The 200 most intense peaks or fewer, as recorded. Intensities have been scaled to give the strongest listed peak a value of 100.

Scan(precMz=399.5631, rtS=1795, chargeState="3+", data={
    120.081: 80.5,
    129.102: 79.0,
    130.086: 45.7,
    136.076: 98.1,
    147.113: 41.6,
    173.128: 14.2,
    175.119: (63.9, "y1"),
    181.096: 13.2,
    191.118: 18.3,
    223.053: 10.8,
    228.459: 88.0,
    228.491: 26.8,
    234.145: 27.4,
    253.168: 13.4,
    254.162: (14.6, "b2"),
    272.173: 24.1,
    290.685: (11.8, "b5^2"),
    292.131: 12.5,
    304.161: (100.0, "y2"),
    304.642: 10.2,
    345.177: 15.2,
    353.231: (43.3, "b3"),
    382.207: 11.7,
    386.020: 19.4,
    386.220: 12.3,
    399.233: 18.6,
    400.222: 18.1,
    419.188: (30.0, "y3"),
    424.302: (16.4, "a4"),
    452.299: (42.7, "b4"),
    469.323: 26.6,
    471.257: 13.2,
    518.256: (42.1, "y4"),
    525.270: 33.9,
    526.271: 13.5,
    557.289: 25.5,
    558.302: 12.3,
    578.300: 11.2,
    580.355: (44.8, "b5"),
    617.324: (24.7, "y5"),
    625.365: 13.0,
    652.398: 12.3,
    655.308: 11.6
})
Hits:
1) RPVVQVVDER	99%
Formula: C51H89N17O16 | Monoisotopic mass: 1195.6673 Da | Cleavages seen: 8 of 9 | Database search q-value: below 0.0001 | Organism: Homo sapiens | Measured neutral mass: 1195.667 Da | Order not fixed by the main ion series: R1-P2

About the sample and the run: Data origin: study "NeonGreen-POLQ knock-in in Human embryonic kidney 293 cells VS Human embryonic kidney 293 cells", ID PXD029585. The analysed material came from Homo sapiens. Sample details: strain: HEK-293T; material: nuclear extract; extract: mNeonGreen-Trap immunoprecipitation. Proteins were digested with trypsin. Which instrument and fragmentation? Orbitrap Exploris 480 and HCD.